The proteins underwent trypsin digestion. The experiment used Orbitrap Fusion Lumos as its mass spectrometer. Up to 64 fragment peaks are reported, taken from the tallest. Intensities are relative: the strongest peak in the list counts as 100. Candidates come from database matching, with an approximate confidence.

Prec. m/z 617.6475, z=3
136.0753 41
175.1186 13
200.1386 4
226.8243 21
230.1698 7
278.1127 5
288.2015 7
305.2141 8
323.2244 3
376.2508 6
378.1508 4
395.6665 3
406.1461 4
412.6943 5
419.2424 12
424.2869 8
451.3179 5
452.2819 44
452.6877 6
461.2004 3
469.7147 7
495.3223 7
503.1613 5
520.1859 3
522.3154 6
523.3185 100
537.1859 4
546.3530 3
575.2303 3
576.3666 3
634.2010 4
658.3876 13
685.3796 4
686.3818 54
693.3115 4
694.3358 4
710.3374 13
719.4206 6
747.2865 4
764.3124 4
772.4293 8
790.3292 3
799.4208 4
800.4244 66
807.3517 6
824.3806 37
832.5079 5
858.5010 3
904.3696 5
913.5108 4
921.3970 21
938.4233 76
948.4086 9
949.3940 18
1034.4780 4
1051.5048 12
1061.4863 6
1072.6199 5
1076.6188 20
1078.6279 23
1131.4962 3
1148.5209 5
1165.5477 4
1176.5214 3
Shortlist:
1) (tmtpro)-FAYNINNN(-nh3)GHMLR, 70%
Observed mass: 1849.921 Da
Peak assignments: imm Y 136.0753 | y1+ 175.1186 | internal-YN 278.1127 | y2+ 288.2015 | tag ion 305.2141 | internal-NN(-nh3)GH 406.1461 | y7++ 412.6943 | y3+ 419.2424 | a1+ 424.2869 | b1+ 452.2819 | y8-NH3++ 461.2004 | y8++ 469.7147 | a2+ 495.3223 | b2+ 523.3185 | a3+ 658.3876 | b3+ 686.3818 | y6-NH3+ 693.3115 | y6+ 710.3374 | a4+ 772.4293 | b4+ 800.4244 | y7-NH3+ 807.3517 | y7+ 824.3806 | b5+ 913.5108 | y8-NH3+ 921.3970 | y8+ 938.4233 | y9-NH3+ 1034.4780 | y9+ 1051.5048 | y10-NH3+ 1148.5209 | y10+ 1165.5477